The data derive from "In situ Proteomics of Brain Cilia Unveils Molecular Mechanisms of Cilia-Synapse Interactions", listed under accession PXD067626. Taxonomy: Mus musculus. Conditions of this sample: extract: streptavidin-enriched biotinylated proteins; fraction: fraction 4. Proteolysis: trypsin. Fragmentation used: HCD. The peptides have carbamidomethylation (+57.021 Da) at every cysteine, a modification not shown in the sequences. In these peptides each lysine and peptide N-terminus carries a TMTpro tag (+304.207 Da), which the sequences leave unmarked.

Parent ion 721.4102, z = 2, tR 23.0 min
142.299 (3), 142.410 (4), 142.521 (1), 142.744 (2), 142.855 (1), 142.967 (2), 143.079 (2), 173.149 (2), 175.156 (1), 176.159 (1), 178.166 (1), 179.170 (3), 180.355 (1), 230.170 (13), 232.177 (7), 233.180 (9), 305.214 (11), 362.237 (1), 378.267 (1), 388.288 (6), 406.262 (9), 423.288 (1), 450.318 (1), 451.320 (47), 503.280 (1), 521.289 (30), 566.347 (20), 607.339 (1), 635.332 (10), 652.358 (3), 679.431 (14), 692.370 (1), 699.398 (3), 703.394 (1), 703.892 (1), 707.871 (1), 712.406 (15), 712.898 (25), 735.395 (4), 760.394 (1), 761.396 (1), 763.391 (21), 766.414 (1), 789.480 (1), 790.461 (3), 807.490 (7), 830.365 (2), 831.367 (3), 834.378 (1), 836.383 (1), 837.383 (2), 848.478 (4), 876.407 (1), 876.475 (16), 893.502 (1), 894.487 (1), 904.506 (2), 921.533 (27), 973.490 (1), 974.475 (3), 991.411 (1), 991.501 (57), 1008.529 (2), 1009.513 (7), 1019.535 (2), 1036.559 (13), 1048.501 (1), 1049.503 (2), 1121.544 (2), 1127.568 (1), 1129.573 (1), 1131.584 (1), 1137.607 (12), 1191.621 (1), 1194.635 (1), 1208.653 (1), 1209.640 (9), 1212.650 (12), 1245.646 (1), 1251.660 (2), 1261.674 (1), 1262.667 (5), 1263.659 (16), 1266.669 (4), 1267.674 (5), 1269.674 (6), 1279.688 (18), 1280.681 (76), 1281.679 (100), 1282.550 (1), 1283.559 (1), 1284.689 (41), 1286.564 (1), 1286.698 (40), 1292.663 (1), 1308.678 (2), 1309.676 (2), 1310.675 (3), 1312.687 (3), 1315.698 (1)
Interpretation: TDNQLDK, 99%
Modifications: only the fixed ones
Chemical formula: C49[13C]14H106N12[15N]4O21
Error: -0.8 ppm
Matched intensity: 42%
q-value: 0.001
From protein: Huntingtin-interacting protein 1-related protein (Hip1r, Q9JKY5)
Species: Mus musculus
Observed mass: 1440.806 Da
Interpreted peaks:
305.214  tag ion
378.267  a1
406.262  b1
451.320  y1
503.280  b2-H2O
521.289  b2
566.347  y2
607.339  a3
635.332  b3
679.431  y3
712.406  precursor-H2O++
712.898  precursor-NH3++
735.395  a4
763.391  b4
789.480  y4-H2O
790.461  y4-NH3
807.490  y4
848.478  a5
876.475  b5
904.506  y5-NH3
921.533  y5
973.490  b6-H2O
974.475  b6-NH3
991.501  b6
1019.535  y6-NH3
1036.559  y6